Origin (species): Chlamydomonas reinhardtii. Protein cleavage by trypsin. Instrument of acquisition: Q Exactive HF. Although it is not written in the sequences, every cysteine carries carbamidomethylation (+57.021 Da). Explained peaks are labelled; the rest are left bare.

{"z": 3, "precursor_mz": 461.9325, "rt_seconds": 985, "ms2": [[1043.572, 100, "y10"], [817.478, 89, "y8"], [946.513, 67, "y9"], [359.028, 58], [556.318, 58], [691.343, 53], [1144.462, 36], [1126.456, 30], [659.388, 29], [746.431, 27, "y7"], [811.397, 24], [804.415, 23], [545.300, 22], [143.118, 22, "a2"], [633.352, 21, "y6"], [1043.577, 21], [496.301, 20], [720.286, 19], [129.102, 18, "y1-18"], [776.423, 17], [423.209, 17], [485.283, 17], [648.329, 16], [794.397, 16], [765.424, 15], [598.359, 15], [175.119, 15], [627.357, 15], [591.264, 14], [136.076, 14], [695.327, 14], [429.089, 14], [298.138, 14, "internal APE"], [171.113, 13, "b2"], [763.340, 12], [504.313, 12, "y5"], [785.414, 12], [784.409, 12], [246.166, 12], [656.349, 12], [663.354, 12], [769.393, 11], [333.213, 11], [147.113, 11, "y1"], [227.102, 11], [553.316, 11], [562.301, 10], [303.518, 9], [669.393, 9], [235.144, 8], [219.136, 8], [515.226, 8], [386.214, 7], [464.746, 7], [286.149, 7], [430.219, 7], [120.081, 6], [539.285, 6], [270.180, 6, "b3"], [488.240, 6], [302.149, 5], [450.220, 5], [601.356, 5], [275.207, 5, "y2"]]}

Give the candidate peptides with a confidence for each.
AVVAPEAIESAAKK
Confidence: 0.99

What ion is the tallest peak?
At m/z 1043.572: y10, corresponding to the last 10 residues (PEAIESAAKK), charge 1+.

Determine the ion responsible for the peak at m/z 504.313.
m/z 504.313: y5, the last 5 residues (SAAKK), charge 1+.

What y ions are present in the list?
y1, y2, y5, y6, y7, y8, y9 and y10.